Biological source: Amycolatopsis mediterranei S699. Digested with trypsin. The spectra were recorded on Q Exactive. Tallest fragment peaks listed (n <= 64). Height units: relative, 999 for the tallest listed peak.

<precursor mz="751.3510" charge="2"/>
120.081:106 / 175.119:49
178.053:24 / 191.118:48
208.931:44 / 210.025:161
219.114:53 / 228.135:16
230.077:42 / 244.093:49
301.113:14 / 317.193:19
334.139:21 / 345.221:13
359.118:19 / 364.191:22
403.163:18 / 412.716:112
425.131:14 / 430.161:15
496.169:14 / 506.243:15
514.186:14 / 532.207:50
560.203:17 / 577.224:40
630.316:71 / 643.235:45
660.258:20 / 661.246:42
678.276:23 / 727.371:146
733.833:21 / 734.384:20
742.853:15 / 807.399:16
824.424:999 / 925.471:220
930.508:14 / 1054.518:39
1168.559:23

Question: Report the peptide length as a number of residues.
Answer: It has 14 residues.

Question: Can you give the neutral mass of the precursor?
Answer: The calculation (m/z − 1.00728) × 2 returns 1500.687 Da.

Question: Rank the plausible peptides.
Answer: FADNETPPPSEAAR
Assignment confidence: confident, 99%

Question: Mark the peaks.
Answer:
120.081: imm F
175.119: y1
191.118: a2
219.114: b2
230.077: internal DN
244.093: internal NE
301.113: internal ADN
317.193: y3
334.139: b3
359.118: internal DNE
364.191: y7++
412.716: y8++
560.203: b5-NH3
577.224: b5
630.316: y6
660.258: b6-H2O
661.246: b6-NH3
678.276: b6
727.371: y7
807.399: y8-NH3
824.424: y8
925.471: y9
1054.518: y10
1168.559: y11

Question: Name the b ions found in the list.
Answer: b2, b3, b5 and b6.

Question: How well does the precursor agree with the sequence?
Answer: Referenced to the computed m/z of 751.3495, the error is +2.0 ppm.